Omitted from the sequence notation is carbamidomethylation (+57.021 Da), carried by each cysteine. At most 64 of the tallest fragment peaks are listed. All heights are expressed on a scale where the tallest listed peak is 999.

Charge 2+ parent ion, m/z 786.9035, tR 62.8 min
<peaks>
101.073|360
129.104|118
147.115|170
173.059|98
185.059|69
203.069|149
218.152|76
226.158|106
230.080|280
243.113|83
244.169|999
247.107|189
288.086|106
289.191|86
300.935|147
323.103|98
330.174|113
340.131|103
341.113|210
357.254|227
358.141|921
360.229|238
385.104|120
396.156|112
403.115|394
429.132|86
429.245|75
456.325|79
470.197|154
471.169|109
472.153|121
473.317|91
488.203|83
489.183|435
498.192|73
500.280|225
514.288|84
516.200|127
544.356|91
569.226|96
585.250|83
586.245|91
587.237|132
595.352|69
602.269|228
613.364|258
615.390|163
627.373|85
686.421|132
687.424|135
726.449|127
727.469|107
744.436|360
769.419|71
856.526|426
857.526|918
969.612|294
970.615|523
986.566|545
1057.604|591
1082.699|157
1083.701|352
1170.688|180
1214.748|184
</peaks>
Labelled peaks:
147.115: y1
218.152: y2
289.191: y3
360.229: y4
473.317: y5
544.356: y6
615.390: y7
744.436: y8
857.526: y9
986.566: y10
1057.604: y11
1170.688: y12
173.059: b2
288.086: b3
403.115: b4
516.200: b5
587.237: b6
129.104: y1-H2O
385.104: b4-H2O
498.192: b5-H2O
569.226: b6-H2O
488.203: a5
Peptide: DGN[+0.9840]DLAEIEAAIAAAK
Confidence: 98%
Modified residues: deamidation on N3 | Chemical formula: C66H109N17O27 | Calculated monoisotopic mass: 1571.7679 Da | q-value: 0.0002 | Source protein: Transketolase (tkt, A0A1D2K664) | Location: 219-234 | Measured neutral mass: 1571.792 Da | Residues whose order the peaks leave open: D1-G2

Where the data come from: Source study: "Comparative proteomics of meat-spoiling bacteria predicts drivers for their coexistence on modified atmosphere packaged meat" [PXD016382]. Sample conditions: material: bacterial cells; medium: meat simulation medium; time: exponential growth phase. The peptides come from proteins digested with trypsin. Note that the data were acquired on Q Exactive HF-X with HCD fragmentation.